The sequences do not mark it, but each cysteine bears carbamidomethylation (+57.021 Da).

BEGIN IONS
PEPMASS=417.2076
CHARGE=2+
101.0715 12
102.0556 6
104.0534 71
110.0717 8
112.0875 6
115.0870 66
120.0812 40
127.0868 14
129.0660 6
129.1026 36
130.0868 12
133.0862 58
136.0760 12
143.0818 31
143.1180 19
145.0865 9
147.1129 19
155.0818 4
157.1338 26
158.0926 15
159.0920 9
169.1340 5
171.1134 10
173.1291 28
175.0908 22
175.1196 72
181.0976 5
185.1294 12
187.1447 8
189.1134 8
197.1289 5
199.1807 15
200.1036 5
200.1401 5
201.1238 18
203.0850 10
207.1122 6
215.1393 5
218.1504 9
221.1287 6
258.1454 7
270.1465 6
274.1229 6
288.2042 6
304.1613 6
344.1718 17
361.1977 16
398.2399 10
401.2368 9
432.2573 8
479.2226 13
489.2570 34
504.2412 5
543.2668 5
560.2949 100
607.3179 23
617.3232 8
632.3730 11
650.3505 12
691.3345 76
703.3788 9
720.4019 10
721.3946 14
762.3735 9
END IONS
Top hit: AAMAQWR 0.99
Chemical formula: C36H56N12O9S
Theoretical neutral mass: 832.4014 Da
Bond coverage: 6 of 6
Protein match: ATP-dependent RNA helicase DDX54 (DDX54, Q8TDD1)
Protein positions: 15-21
Species: Homo sapiens
Precursor neutral mass: 832.401 Da
Order not fixed by the main ion series: none
Interpreted peaks:
560.2949	y4
691.3345	y5
175.1196	y1
104.0534	imm M
115.0870	a2
489.2570	y3
143.0818	b2
175.0908	internal AM-CO
344.1718	y2-NH3
361.1977	y2
158.0926	y1-NH3
101.0715	imm Q
203.0850	internal AM
159.0920	imm W
762.3735	y6
274.1229	b3
112.0875	imm R-NH3
200.1036	internal AQ
543.2668	y4-NH3

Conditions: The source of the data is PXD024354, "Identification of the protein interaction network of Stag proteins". Sample species: Homo sapiens. Sample details: strain: HCT116 RAD21-mAID-mClover OsTIR1; material: chromatin-bound protein immunoprecipitate. Proteolytic enzyme: trypsin. MS instrument: Q Exactive. Peaks come from MaxQuant's processed lists, in which most multiply charged fragments are given as 1+.